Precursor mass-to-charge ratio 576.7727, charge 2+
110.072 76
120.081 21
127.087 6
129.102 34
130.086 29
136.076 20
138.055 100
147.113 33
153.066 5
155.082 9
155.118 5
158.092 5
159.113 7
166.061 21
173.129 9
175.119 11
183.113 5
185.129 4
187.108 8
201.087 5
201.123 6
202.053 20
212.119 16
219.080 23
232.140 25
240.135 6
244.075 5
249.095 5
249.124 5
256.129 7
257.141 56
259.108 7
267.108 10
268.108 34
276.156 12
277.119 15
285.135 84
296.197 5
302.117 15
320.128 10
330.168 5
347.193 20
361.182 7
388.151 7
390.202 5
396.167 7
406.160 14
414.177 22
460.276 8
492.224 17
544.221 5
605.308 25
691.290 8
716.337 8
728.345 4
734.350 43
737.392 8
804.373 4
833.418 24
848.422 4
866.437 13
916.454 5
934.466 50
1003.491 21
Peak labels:
175.119,y1
232.140,y2
361.182,y3
492.224,y4
605.308,y5
734.350,y6
833.418,y7
934.466,y8
219.080,b2
320.128,b3
158.092,y1-NH3
716.337,y6-H2O
916.454,y8-H2O
155.082,b2-CH4SO
256.129,b3-CH4SO
302.117,b3-H2O
330.168,internal TVE
Best hit: AM[Oxidation]TVEIMEGR (near certain)
Modifications: oxidation on M2 | Elemental formula: C46H81N13O17S2 | Calculated monoisotopic mass: 1151.5315 Da | Share of listed intensity explained: 26% | Cleavages seen: 8 of 9 | Order not shown by the fragments: A1-M2

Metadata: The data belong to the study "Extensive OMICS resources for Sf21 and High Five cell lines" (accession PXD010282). Species listed for the study: Spodoptera frugiperda and Trichoplusia ni. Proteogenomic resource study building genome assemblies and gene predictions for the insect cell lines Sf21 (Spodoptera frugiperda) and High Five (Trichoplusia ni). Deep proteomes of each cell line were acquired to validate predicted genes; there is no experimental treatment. Experimental condition: strain: Sf21; material: cells; extract: tryptic peptides, high pH reversed-phase prefractionated; method: MaxQuant Andromeda peak list, HCD FTMS. Digested with trypsin. The software merged each recognised isotope cluster into one peak at charge 1.